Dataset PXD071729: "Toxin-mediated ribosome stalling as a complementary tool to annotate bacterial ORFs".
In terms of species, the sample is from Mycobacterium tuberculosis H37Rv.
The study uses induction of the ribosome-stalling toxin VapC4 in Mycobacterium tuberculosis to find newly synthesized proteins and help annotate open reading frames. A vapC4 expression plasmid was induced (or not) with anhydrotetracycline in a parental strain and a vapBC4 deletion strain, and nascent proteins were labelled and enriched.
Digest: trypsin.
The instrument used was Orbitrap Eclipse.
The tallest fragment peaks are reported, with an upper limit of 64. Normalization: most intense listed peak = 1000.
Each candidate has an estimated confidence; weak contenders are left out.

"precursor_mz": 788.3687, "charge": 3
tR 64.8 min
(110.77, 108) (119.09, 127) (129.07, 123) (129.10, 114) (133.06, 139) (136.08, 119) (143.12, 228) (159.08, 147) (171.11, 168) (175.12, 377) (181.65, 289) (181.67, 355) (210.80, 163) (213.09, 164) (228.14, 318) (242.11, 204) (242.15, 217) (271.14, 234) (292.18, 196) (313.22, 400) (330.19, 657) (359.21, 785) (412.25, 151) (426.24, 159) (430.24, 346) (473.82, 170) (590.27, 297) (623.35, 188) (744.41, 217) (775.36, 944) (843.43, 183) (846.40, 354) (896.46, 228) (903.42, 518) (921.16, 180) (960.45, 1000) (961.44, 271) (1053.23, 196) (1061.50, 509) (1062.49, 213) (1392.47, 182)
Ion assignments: int(AG) (129.07), a2 (143.12), int(TG) (159.08), b2 (171.11), y1 (175.12), b3 (228.14), int(AGI) (242.15), y3 (359.21), b5 (412.25), y4 (430.24), y5 (590.27), y7 (775.36), b10 (843.43), y8 (846.40), b11-H2O (896.46), y9 (903.42), y10 (960.45), y11 (1061.50)
Plausible peptides:
#1 VAGIAADTGSATGTETGGAGQC(cam)APSR | 99%
Modified residues: carbamidomethylation on C22 | Molecular formula: C93H155N31O39S | Monoisotopic mass: 2362.0819 Da | Intensity explained: 58% | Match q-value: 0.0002 | Species: Mycobacterium tuberculosis | Order not shown by the fragments: V1-A2, I4-A5, A6-S10, A11-E15, G20-Q21, P24-S25